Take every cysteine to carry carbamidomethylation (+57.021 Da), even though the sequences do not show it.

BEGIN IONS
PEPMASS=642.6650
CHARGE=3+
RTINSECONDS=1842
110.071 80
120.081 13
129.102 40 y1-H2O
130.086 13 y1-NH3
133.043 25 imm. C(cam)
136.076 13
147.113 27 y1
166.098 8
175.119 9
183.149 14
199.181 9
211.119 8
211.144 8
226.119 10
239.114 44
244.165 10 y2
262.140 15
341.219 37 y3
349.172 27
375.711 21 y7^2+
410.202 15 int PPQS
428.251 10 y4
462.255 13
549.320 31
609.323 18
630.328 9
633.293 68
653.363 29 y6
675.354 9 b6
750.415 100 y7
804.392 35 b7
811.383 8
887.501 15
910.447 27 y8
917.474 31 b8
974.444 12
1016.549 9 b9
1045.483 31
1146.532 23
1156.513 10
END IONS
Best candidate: SSLCKVEIVCPPQSPPK (prob. 99%)
Mods: only the fixed ones
Order taken from the database: S1-V6, P12-Q13

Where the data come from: Experimental condition: run type: standard. Fragmentation | HCD. The sample consists of synthetic peptides.